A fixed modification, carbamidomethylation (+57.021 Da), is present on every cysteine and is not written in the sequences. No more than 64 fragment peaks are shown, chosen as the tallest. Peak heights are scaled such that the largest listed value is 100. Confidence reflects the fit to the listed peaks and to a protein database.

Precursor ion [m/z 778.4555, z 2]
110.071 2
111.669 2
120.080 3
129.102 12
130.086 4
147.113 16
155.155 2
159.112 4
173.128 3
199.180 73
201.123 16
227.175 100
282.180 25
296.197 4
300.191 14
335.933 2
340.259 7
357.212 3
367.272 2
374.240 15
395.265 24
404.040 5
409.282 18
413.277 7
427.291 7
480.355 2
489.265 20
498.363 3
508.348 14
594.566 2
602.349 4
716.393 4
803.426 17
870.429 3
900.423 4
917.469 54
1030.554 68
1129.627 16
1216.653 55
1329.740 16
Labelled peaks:
ion	m/z
y1 +K	147.113
y3 +QV	374.240
y4 +D	489.265
y5 +I	602.349
y6 +N	716.393
y7 +S	803.426
y8 +N	917.469
y9 +L	1030.554
y10 +V	1129.627
y11 +S	1216.653
y12 +I	1329.740
b2 +LL	227.175
b3 +I	340.259
b4 +S	427.291
y1-H2O	129.102
y1-NH3	130.086
y3-NH3	357.212
b4-H2O	409.282
b5-H2O	508.348
a2	199.180
internal IS-CO	173.128
internal IS	201.123
internal ISV-H2O	282.180
internal ISV	300.191
internal LISV	413.277
Assignment: LLISVLNSNIDQVK (confidence 99%)
Molecular formula: C69H122N18O22 | Cleavages seen: 11 of 13 | Taxon: Nitrososphaera viennensis

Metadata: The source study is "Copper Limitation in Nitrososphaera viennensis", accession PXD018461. Species: Nitrososphaera viennensis EN76. Recorded for this sample: strain: EN76; material: cells; treatment: copper limitation (TETA chelator); time: 13 days; extract: TRIzol protein extract. enzyme=trypsin. Data were collected on Q Exactive Plus. Fragment peaks have been charge-reduced to 1+ wherever their charge could be determined.